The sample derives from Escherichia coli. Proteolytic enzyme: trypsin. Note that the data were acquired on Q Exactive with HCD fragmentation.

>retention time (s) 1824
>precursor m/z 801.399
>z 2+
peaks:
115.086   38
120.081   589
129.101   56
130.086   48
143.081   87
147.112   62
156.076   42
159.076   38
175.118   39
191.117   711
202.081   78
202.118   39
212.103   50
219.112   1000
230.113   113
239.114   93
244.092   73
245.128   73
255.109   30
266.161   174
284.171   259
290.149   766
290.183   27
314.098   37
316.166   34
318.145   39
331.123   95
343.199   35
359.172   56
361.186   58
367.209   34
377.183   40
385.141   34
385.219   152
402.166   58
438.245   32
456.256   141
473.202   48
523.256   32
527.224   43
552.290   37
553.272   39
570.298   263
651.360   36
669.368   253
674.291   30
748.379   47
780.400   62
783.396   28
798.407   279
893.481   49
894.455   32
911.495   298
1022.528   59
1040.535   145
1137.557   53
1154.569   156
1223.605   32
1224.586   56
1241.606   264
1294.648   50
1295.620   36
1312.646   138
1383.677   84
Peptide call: AFAASNELEVNATHK
Confidence: confident
Share of listed intensity explained: 90%
Protein: Aconitate hydratase A (acnA, P25516)
Location: 392-406
Neutral mass: 1600.783 Da
Stretches of unproven order: A1-F2
Identified fragments: 115.09 is internal AA-CO, 120.08 is F immonium, 129.10 is y1-H2O, 130.09 is y1-NH3, 143.08 is internal AA, 147.11 is y1, 159.08 is internal AS, 191.12 is a2, 202.08 is internal SN, 212.10 is internal AAS-H2O, 219.11 is b2, 230.11 is internal AAS, 239.11 is internal TH, 244.09 is internal NE, 266.16 is y2-H2O, 284.17 is y2, 290.15 is b3, 331.12 is internal SNE, 361.19 is b4, 367.21 is y3-H2O, 377.18 is internal FAAS, 385.22 is y3, 438.25 is y4-H2O, 456.26 is y4, 552.29 is y5-H2O, 553.27 is y5-NH3, 570.30 is y5, 651.36 is y6-H2O, 669.37 is y6, 780.40 is y7-H2O, 798.41 is y7, 893.48 is y8-H2O, 911.50 is y8, 1022.53 is y9-H2O, 1040.54 is y9, 1137.56 is y10-NH3, 1154.57 is y10, 1223.61 is y11-H2O, 1224.59 is y11-NH3, 1241.61 is y11, 1294.65 is y12-H2O, 1295.62 is y12-NH3, 1312.65 is y12, 1383.68 is y13